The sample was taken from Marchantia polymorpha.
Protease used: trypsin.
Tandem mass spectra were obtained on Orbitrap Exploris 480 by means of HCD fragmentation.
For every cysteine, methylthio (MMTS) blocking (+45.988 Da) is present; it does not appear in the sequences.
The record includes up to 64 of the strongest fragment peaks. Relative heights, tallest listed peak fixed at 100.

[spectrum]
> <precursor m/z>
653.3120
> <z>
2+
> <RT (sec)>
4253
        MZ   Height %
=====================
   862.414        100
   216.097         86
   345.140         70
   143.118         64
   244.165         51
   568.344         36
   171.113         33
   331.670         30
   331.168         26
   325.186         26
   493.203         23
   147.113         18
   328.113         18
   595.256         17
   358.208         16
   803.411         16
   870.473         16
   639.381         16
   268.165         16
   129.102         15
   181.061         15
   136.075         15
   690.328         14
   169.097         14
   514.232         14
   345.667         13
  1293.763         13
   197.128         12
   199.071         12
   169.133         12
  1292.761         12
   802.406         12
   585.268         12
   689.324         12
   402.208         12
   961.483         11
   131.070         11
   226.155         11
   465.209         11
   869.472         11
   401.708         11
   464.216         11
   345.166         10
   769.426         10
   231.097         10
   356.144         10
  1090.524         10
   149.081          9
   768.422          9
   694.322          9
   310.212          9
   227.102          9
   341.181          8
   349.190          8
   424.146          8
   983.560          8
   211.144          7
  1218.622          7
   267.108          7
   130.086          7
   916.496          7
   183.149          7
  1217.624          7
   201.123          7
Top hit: SQEVPAVMDAMK
P(correct): 0.99
Modifications: none | Formula: C54H92N14O19S2 | Calculated mass: 1304.6105 Da | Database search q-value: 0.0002 | Stretches of unproven order: S1-Q2, P5-A6, A10-M11
Fragment ions: 147.113 -> y_1, 349.190 -> y_3, 464.216 -> y_4, 595.256 -> y_5, 694.322 -> y_6, 862.414 -> y_8, 961.483 -> y_9, 1090.524 -> y_10, 216.097 -> b_2, 345.140 -> b_3, 129.102 -> y_1-H2O, 130.086 -> y_1-NH3, 199.071 -> b_2-NH3, 328.113 -> b_3-NH3, 514.232 -> int PAVMD, 585.268 -> int PAVMDA
Further peaks fit a co-eluting peptide: VAPEEHPVLLTEAPLNPK, charge 3, m/z 652.02; its peaks: 171.113 -> b_2, 244.165 -> y_2, 268.165 -> b_3, 358.208 -> y_3, 568.344 -> y_5, 639.381 -> y_6, 768.422 -> y_7, 869.472 -> y_8